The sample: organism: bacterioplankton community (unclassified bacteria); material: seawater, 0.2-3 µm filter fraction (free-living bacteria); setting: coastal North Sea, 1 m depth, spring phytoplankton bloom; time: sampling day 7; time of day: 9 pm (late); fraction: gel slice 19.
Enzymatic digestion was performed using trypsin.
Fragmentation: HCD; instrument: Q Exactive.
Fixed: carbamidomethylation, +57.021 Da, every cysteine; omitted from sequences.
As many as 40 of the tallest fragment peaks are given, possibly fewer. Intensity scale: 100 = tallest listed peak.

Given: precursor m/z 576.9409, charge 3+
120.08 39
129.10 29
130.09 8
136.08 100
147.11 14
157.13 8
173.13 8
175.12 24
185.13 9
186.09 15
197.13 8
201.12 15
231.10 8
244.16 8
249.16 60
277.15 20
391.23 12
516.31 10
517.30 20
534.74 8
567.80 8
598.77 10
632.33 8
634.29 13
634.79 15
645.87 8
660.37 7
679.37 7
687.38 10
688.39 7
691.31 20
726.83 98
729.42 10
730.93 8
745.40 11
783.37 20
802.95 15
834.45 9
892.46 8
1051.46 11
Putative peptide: YLANAQASYDDWRR (prob. 0.99)
PTMs: none
Calculated mass: 1727.8016 Da
Intensity explained: 63%
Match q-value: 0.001
Measured neutral mass: 1727.801 Da
Termini: one end was not made by the enzyme
Ions assigned:
- y(1), 175.12
- y(3), 517.30
- y(4), 632.33
- y(8)(2+), 534.74
- y(9)(2+), 598.77
- y(10)(2+), 634.29
- y(11)(2+), 691.31
- y(12)(2+), 726.83
- y(13)(2+), 783.37
- b(2), 277.15
- y(8)-17, 1051.46
- a(2), 249.16
- int. LA-28, 157.13
- int. LA, 185.13
- int. AN, 186.09
- Imm-Y, 136.08
- y(10)(2+) iso1, 634.79